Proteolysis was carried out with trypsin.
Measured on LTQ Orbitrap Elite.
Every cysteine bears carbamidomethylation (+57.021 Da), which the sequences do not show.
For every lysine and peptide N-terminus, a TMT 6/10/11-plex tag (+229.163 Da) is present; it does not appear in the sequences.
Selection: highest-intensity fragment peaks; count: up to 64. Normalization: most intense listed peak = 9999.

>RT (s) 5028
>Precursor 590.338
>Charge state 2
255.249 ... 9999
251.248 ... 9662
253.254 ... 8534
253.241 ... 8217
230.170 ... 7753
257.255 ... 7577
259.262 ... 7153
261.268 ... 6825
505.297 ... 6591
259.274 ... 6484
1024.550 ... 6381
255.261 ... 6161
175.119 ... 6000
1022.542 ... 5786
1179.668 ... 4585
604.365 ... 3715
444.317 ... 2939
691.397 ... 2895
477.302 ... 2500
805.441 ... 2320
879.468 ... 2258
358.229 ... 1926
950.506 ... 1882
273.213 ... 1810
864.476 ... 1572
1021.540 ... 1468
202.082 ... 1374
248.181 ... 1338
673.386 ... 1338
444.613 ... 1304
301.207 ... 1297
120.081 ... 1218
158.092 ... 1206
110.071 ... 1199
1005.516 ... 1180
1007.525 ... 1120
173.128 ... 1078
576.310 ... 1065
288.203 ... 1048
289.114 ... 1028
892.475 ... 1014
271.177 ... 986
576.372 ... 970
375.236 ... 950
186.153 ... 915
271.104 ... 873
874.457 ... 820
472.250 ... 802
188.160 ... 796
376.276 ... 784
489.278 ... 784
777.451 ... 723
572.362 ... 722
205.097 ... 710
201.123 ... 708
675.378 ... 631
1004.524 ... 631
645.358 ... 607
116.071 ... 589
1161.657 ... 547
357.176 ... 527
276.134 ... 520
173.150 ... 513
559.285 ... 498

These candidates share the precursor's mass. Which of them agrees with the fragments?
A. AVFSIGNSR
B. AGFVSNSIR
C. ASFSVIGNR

Chosen: B (AGFVSNSIR).

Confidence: 99%
Annotation:
  120.081 immonium F
  158.092 y1-NH3
  175.119 y1
  230.170 intact tag
  271.104 int SNS-H2O
  271.177 y2-NH3
  273.213 a1
  288.203 y2
  289.114 int SNS
  301.207 b1
  358.229 b2
  375.236 y3
  472.250 y4-NH3
  477.302 a3
  489.278 y4
  505.297 b3
  559.285 y5-NH3
  576.310 y5
  576.372 a4
  604.365 b4
  673.386 b5-H2O
  675.378 y6
  691.397 b5
  777.451 a6
  805.441 b6
  864.476 a7
  874.457 b7-H2O
  879.468 y8
  892.475 b7
  1179.668 precursor